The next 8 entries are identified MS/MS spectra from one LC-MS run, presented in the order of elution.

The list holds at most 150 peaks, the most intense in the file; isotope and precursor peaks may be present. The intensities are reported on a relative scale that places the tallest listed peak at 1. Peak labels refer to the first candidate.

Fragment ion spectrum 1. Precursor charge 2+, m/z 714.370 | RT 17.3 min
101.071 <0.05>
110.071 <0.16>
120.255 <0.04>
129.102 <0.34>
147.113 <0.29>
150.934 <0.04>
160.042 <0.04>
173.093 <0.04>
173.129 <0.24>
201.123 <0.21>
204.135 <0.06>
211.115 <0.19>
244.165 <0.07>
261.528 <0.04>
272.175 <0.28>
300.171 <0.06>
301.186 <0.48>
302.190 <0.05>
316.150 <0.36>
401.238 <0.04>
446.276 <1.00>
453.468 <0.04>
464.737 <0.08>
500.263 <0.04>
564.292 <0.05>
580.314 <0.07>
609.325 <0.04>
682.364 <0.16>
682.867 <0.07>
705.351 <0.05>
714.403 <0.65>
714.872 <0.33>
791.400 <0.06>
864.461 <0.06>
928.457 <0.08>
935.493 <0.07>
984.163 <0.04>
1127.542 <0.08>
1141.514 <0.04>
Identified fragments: y1 147.113; y2 204.135; y3 301.186; y7 791.400; y8 928.457; y8++ 464.737; b2 201.123; b3 316.150; b5 500.263; b10 1127.542; y1-H2O 129.102; y8-CH4SO 864.461; a2 173.129; prec-CH4SO++ 682.364; prec-H2O++ 705.351; Imm-H 110.071; y3 isotope 302.190; prec-CH4SO++ isotope 682.867
Leading candidate: SIDIAHTNM(ox)KPGK - 0.99
Explained intensity: 47%
Bonds covered: 7 of 12
Residues whose order the peaks leave open: S1-I2, I4-A5, T7-K10

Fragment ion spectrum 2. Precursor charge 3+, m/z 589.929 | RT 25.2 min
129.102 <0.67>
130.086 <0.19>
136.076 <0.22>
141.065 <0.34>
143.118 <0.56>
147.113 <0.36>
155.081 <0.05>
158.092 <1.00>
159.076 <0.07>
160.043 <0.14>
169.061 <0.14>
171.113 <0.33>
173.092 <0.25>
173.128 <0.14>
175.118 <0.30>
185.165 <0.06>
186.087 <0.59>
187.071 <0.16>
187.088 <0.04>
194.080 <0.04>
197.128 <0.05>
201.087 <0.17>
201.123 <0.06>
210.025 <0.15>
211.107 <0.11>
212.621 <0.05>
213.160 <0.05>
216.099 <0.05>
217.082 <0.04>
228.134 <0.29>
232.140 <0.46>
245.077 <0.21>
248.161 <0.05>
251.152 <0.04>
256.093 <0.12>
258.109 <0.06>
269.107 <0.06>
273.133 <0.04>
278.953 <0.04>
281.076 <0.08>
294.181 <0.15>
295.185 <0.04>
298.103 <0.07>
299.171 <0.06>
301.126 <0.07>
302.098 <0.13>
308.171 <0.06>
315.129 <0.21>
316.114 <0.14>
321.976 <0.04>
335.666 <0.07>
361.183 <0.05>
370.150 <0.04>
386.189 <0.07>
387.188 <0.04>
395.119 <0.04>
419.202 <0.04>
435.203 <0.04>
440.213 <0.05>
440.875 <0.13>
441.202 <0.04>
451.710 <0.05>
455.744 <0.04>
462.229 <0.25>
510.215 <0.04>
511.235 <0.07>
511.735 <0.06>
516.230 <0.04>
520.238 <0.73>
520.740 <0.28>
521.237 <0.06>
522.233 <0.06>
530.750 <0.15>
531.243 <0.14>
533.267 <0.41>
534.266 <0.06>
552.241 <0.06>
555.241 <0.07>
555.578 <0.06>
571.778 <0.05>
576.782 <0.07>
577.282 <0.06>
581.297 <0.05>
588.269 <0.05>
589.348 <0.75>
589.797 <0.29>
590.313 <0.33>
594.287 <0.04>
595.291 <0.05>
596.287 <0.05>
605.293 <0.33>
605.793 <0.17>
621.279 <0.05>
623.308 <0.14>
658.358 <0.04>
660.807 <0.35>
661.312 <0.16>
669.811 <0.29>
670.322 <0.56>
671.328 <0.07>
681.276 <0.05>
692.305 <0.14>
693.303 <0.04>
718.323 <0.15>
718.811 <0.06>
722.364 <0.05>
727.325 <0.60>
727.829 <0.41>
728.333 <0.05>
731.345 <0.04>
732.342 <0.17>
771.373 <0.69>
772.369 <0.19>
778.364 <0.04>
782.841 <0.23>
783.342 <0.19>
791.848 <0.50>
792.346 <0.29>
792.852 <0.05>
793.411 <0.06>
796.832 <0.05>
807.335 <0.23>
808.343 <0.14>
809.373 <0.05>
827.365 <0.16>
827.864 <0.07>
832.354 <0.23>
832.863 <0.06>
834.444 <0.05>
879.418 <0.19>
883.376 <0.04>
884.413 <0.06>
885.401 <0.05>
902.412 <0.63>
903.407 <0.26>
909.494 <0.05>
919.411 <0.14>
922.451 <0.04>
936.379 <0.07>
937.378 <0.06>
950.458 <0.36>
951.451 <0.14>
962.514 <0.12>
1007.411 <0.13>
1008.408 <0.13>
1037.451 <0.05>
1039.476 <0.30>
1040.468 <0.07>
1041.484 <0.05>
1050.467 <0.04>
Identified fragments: y1 175.118; y2 232.140; y3 361.183; y4 462.229; y5 533.267; y6 670.322; y6++ 335.666; y7 771.373; y7++ 386.189; y8 902.412; y8++ 451.710; y9 1039.476; y9++ 520.238; y10++ 576.782; y11++ 605.293; y12++ 669.811; y13++ 727.325; y14++ 791.848; y15++ 827.365; b2 186.087; b3 315.129; y9-H2O++ 511.235; y11-H2O++ 596.287; y12-H2O++ 660.807; y13-H2O++ 718.323; y13-NH3++ 718.811; y14-H2O++ 782.841; b2-NH3 169.061; b3-NH3 298.103; a2 158.092; int(AT-H2O) 155.081; int(EG-CO) 159.076; int(AT) 173.092; int(EG) 187.071; int(AE) 201.087; int(ED-CO) 217.082; int(ED) 245.077; int(LH) 251.152; int(HM) 269.107; int(DEG) 302.098; int(GLH) 308.171; int(AED) 316.114; y9-H2O++ isotope 511.735; y9++ isotope 520.740; y9++ 2nd isotope 521.237; y5 isotope 534.266; y10++ isotope 577.282; y11++ isotope 605.793; y12-H2O++ isotope 661.312; y6 isotope 671.328; y13++ isotope 727.829; y13++ 2nd isotope 728.333; y14-H2O++ isotope 783.342; y14++ isotope 792.346; y14++ 2nd isotope 792.852; y15++ isotope 827.864
Leading candidate: NAEDEGLHMTHATEGR - 0.99
Explained intensity: 53%
Bonds covered: 15 of 15
Residues whose order the peaks leave open: none
Likely also present: GLAEDATDEEK, 2+, precursor 589.26. Ions: y1 147.113; b2 171.113; y6 692.305; y7 807.335; y8 936.379; y9 1007.411

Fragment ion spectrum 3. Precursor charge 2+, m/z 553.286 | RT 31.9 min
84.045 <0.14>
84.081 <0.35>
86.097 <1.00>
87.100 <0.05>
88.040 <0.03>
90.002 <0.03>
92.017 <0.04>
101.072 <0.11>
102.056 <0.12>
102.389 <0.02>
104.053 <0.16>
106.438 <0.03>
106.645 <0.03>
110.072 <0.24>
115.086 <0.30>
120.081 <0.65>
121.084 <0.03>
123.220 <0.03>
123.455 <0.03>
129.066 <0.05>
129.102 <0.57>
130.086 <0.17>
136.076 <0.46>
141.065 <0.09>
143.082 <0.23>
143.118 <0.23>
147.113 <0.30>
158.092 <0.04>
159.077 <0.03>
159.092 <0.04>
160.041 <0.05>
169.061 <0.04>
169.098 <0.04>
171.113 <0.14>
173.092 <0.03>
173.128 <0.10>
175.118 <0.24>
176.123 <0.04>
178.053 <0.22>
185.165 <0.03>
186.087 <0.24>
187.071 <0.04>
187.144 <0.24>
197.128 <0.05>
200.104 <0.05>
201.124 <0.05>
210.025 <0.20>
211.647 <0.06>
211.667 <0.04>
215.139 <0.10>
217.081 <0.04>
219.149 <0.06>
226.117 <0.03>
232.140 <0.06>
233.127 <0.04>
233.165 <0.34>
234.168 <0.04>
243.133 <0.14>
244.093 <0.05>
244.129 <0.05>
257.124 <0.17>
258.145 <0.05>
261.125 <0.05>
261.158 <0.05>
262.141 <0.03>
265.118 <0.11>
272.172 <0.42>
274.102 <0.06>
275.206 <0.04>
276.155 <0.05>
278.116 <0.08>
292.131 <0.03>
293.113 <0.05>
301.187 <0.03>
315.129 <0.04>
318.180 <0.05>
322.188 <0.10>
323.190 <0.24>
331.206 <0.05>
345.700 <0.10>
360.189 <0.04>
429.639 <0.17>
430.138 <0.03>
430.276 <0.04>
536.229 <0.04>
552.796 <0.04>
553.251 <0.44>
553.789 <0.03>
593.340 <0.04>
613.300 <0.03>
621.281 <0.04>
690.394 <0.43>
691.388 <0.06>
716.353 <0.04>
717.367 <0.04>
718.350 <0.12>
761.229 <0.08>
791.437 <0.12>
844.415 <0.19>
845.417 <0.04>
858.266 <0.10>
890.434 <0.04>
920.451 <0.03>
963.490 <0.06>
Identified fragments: y1 175.118; y2 232.140; y3 331.206; y4 430.276; y5 593.340; y6 690.394; y6++ 345.700; y7 791.437; y9 963.490; b2 143.082; b3 200.104; b4 315.129; y1-NH3 158.092; a2 115.086; Imm-D 88.040; Imm-Y 136.076; y1 isotope 176.123
Leading candidate: AAGDTPYVVGR - 0.99
Explained intensity: 18%
Bonds covered: 9 of 10
Residues whose order the peaks leave open: none

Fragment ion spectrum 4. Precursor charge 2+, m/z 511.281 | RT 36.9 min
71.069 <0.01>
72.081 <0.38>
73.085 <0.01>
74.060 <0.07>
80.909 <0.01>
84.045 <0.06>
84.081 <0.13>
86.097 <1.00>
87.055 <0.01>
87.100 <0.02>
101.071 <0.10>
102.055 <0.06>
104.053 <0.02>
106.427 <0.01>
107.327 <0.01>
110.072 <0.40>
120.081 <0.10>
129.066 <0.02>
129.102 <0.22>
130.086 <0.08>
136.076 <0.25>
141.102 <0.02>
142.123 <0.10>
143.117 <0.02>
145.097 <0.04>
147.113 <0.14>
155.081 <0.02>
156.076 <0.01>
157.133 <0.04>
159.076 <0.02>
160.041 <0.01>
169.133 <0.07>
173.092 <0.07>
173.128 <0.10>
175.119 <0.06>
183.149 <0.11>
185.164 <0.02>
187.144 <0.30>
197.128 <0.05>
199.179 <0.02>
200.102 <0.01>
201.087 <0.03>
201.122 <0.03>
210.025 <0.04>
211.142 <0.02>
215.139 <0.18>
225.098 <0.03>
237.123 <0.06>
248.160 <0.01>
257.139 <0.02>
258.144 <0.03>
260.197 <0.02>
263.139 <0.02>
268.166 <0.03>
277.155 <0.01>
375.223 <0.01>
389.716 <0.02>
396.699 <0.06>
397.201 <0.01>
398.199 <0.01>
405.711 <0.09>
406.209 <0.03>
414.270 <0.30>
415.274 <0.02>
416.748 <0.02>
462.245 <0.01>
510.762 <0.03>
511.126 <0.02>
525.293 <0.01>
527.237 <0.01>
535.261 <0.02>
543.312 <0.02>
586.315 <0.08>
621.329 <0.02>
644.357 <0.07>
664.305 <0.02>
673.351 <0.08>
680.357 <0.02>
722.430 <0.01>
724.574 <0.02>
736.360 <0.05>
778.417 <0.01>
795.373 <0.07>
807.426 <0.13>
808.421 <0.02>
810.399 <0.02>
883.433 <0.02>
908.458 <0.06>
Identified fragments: y1 147.113; y2 260.197; y4 414.270; y5 543.312; y6 644.357; y7 807.426; y8 908.458; b2 215.139; y1-H2O 129.102; y1-NH3 130.086; b2-H2O 197.128; a2 187.144; int(PG) 155.081; int(PGL) 268.166; Imm-T 74.060; Imm-E-H2O 84.045; Imm-K-NH3 84.081; Imm-L/I 86.097; Imm-E 102.055; Imm-Y 136.076; Imm-L/I isotope 87.100; y4 isotope 415.274
Leading candidate: ITYTEPGLK - 0.99
Explained intensity: 52%
Bonds covered: 7 of 8
Residues whose order the peaks leave open: P6-G7

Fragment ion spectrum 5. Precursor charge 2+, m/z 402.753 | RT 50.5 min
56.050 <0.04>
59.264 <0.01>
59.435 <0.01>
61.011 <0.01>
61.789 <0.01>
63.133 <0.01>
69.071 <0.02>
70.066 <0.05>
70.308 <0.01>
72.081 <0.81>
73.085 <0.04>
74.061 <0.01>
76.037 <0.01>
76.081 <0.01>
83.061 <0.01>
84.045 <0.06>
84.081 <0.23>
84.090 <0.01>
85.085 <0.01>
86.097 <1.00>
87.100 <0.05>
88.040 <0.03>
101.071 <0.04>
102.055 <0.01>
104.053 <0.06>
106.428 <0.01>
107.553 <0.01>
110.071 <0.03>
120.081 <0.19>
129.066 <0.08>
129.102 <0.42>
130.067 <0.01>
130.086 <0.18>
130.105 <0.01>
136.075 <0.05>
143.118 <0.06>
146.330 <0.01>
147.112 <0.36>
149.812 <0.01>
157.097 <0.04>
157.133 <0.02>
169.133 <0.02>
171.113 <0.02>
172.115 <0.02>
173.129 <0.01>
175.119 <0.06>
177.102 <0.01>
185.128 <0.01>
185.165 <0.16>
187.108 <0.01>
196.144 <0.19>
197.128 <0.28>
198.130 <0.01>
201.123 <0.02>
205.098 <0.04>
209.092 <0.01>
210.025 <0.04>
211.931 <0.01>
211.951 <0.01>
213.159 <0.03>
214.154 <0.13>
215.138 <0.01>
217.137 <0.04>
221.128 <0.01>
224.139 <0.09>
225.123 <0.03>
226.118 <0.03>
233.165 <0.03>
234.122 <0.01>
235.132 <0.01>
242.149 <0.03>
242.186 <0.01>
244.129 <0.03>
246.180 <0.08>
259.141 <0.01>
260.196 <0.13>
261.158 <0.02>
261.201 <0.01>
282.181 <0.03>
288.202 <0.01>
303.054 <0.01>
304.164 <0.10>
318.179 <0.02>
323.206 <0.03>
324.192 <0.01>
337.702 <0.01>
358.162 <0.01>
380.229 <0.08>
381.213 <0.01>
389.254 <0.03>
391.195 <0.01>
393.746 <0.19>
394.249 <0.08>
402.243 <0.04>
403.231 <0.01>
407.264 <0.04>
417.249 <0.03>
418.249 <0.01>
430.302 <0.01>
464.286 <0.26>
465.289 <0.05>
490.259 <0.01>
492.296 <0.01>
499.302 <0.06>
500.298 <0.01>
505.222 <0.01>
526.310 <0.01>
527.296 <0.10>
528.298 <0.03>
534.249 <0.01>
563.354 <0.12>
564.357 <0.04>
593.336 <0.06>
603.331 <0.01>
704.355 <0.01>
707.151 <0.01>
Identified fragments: y1 147.112; y2 260.196; y3 407.264; y4 464.286; y5 563.354; y5++ 282.181; b2 242.149; y1-H2O 129.102; y1-NH3 130.086; y2-H2O 242.186; y3-H2O 389.254; b2-H2O 224.139; b2-NH3 225.123; b3-H2O 323.206; b3-NH3 324.192; b4-H2O 380.229; b4-NH3 381.213; b5-H2O 527.296; a1 101.071; a2 214.154; prec-H2O++ 393.746; int(VG) 157.097; int(GF-CO) 177.102; int(IV-CO) 185.165; int(GF) 205.098; int(IV) 213.159; int(FL-CO) 233.165; int(FL) 261.158; int(VGF) 304.164; int(GFL) 318.179; int(IVGF) 417.249; Imm-V 72.081; Imm-Q-NH3 84.045; Imm-K-NH3 84.081; Imm-L/I 86.097; Imm-F 120.081; Imm-V isotope 73.085; Imm-K-NH3 isotope 85.085; Imm-L/I isotope 87.100; y1-H2O isotope 130.105; y2 isotope 261.201; prec-H2O++ isotope 394.249; int(IVGF) isotope 418.249; y4 isotope 465.289; b5-H2O isotope 528.298; y5 isotope 564.357
Leading candidate: QIVGFLK - 0.95
Explained intensity: 75%
Bonds covered: 5 of 6
Residues whose order the peaks leave open: Q1-I2

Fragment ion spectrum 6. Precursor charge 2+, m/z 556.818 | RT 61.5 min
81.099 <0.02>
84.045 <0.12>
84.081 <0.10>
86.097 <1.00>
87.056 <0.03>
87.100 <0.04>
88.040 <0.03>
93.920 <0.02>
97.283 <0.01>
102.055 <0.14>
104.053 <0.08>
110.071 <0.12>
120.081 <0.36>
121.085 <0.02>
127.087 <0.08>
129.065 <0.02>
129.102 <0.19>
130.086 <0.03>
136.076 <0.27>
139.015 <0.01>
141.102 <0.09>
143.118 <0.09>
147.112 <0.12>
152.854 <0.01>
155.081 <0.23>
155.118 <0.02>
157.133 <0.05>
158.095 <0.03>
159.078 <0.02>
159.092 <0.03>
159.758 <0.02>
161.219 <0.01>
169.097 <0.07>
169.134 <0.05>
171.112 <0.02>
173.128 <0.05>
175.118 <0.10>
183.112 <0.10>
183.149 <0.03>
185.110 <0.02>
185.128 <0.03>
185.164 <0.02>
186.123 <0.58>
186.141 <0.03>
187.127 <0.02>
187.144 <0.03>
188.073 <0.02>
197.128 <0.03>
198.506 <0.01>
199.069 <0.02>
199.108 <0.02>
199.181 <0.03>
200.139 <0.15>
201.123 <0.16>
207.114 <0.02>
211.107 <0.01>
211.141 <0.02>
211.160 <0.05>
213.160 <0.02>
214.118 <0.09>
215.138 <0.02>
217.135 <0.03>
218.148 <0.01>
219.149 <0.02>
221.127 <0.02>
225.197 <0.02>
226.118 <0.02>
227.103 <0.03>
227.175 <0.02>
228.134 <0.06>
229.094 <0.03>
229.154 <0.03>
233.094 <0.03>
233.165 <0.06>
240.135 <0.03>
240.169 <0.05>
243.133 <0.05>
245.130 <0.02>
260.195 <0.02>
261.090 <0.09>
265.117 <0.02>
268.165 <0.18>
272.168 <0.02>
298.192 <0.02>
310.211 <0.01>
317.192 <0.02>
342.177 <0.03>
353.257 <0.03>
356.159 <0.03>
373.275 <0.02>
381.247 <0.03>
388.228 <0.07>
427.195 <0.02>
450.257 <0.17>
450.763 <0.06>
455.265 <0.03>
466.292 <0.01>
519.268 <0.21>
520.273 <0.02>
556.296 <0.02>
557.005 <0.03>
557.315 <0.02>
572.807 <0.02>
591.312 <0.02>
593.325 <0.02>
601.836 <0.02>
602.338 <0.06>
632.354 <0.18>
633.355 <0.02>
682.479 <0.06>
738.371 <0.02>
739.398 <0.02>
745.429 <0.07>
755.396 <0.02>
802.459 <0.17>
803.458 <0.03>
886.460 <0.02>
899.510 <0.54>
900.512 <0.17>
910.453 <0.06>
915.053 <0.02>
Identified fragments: y1 175.118; y3 317.192; y4 388.228; y5 519.268; y6 632.354; y7 745.429; y8 802.459; y9 899.510; y9++ 450.257; b2 214.118; y1-NH3 158.095; a1 87.056; a2 186.123; int(PG-CO) 127.087; int(GL-CO) 143.118; int(PG) 155.081; int(VP-CO) 169.134; int(GL) 171.112; int(VP) 197.128; int(LL-CO) 199.181; int(LM-CO) 217.135; int(LL) 227.175; int(LM) 245.130; int(PGL) 268.165; int(PGLL) 381.247; Imm-L/I 86.097; Imm-M 104.053; Imm-L/I isotope 87.100; a2 isotope 187.127; y9++ isotope 450.763; y5 isotope 520.273; y6 isotope 633.355; y8 isotope 803.458; y9 isotope 900.512
Leading candidate: NVPGLLMAAAR - 0.99
Explained intensity: 53%
Bonds covered: 8 of 10
Residues whose order the peaks leave open: N1-V2

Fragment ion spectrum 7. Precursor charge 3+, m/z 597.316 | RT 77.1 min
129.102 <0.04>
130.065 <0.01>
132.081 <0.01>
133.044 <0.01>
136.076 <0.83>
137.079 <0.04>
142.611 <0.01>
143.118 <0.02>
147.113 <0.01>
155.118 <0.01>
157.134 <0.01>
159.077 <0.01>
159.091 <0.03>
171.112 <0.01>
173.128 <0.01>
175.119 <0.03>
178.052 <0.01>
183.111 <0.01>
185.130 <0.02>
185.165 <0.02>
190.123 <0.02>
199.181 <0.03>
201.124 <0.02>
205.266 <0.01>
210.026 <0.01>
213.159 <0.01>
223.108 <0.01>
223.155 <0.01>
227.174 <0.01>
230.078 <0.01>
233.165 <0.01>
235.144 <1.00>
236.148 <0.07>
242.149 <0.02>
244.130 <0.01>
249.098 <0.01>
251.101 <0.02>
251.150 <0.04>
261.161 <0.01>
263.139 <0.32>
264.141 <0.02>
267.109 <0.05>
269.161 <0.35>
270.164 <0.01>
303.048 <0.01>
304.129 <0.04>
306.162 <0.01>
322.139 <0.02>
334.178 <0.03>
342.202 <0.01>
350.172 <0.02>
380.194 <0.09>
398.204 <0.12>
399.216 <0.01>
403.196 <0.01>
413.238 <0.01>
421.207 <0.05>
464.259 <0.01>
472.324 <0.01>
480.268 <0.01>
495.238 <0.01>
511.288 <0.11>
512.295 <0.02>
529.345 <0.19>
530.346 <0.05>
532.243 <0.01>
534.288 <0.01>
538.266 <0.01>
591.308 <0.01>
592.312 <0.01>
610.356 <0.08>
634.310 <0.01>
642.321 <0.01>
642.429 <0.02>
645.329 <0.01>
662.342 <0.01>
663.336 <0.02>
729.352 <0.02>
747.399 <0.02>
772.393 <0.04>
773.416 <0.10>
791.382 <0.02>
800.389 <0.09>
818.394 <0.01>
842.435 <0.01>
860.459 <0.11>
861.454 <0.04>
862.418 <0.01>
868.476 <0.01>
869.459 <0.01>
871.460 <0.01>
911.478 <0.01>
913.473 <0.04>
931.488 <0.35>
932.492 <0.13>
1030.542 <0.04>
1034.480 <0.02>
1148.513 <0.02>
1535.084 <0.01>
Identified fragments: y1 175.119; y4 472.324; y5 529.345; y6 642.429; b5 591.308; b6 662.342; b7 791.382; b8 862.418; b10 1034.480; b11 1148.513; y9-NH3 911.478; b6-NH3 645.329; y5 isotope 530.346
Leading candidate: KSLDFAEAGDNIGALLR - 0.90
Explained intensity: 8%
Bonds covered: 9 of 16
Residues whose order the peaks leave open: K1-F5, G9-D10, A14-L16

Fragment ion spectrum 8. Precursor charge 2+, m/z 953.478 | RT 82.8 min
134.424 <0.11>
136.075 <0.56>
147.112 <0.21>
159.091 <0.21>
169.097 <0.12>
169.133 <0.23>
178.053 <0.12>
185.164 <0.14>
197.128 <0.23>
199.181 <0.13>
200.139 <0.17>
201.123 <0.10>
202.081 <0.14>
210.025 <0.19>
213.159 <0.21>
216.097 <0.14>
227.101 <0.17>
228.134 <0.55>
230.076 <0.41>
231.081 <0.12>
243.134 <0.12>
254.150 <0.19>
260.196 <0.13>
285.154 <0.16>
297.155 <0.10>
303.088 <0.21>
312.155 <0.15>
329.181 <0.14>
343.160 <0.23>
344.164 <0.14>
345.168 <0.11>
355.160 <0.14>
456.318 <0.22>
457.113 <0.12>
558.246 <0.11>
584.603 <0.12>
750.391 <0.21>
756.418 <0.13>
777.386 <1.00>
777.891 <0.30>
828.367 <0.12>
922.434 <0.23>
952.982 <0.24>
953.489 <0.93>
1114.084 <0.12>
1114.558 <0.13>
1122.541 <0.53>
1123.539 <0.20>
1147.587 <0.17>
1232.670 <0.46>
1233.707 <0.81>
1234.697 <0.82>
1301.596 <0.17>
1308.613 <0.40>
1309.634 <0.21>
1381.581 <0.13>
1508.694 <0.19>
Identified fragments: y6 750.391; y8 922.434; y10 1122.541; y11 1308.613; y13 1508.694; b2 228.134; b3 285.154; a2 200.139; int(VGDA) 343.160; Imm-W 159.091; y10 isotope 1123.539
Leading candidate: NIGLEAWTVGDATFQQR - 0.90
Explained intensity: 22%
Bonds covered: 7 of 16
Residues whose order the peaks leave open: N1-I2, E5-A6, T8-V9, G10-D11, A12-R17

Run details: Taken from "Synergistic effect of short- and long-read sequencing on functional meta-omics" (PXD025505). The study compares short-read, long-read and hybrid metagenomic assemblies for gene and protein prediction. For one human fecal sample from a healthy volunteer, metatranscriptomic and metaproteomic data were used to check the metagenome-based protein predictions. The single metaproteomic run is searched against the predicted protein databases. Sample conditions: organism: human gut metagenome; material: feces; clinical group: healthy; extract: protein fraction from sequential DNA/RNA/protein extraction, in-gel tryptic digest. Digestion enzyme: trypsin. MS/MS acquired on Q Exactive HF.